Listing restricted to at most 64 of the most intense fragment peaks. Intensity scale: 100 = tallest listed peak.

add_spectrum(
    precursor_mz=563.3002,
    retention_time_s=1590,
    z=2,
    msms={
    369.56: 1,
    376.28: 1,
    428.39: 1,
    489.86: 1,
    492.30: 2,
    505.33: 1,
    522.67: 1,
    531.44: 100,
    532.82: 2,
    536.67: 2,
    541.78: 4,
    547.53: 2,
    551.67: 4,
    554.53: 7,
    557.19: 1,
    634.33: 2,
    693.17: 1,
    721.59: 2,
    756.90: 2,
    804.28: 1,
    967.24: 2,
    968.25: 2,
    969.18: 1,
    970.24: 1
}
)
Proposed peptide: [TMT6plex]-QFEGLM[Oxidation]R
Reliability: 90%
Elemental formula: C46[13C]4H81N12[15N]O14S
Calculated monoisotopic mass: 1124.5851 Da
Precursor mass error: +0.6 ppm
Explained intensity: 6%
Cleavages seen: 1 of 6
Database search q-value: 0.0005
Protein: Two pore channel protein 1 (TPCN1, Q9ULQ1)
Observed mass: 1124.586 Da
Stretches of unproven order: Q1-E3, G4-R7
Labelled peaks:
- precursor-H2O^2+, 554.53
- b3, 634.33

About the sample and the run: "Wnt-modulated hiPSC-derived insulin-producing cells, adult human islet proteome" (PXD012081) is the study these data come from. In terms of species, the sample is from Homo sapiens. Sample conditions: run type: fraction series; material: hiPSC-derived pancreatic endocrine cells and adult pancreatic islets (mixed in TMT pool); extract: basic pH reversed-phase peptide fraction. Enzyme: trypsin. Instrument and fragmentation method: Orbitrap Fusion, CID. Fragments were measured at unit resolution, so match them within 0.5 m/z.